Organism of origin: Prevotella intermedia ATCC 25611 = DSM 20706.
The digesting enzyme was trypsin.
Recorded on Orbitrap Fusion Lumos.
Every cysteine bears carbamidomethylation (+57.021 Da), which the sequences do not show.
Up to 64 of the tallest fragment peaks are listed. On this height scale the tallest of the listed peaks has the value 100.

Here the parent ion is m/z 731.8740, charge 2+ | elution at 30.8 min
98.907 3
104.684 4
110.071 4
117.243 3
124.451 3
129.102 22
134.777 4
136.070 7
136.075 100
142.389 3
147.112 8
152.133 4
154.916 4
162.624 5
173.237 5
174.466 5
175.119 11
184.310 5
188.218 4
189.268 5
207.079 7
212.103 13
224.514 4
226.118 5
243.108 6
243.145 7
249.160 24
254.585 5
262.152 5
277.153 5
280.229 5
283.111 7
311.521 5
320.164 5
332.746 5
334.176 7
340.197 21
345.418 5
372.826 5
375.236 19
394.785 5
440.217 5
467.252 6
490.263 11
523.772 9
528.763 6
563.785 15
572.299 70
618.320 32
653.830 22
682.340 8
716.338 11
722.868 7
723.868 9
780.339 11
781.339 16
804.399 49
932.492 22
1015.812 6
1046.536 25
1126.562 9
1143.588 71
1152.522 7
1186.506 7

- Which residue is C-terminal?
  R = arginine.

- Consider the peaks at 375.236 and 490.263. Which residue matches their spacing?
  The distance between the peaks is 115.027, which fits the residue mass of aspartate (D), 115.027.

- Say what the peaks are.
  y1 = 175.119; y2 = 262.152; y3 = 375.236; y4 = 490.263; y5 = 618.320; y6 = 804.399; y7 = 932.492; y8 = 1046.536; y8 2+ = 523.772; y9 = 1143.588; y9 2+ = 572.299; y10 2+ = 653.830; y11 2+ = 682.340; b3 = 320.164; y9-NH3 = 1126.562; y9-NH3 2+ = 563.785; a2 = 129.102; prec-H2O 2+ = 722.868; int PN = 212.103; int NK = 243.145; int PNK = 340.197; Y immonium = 136.075

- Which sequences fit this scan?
  VGYPNKWQDLSR 99%

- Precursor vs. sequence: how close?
  The calculated value is m/z 731.8755, and the resulting error is -2.1 ppm.

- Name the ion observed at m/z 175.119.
  Ion: y1. m/z: 175.119. Corresponds to the last residue (R), charge 1+.

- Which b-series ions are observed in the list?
  b3.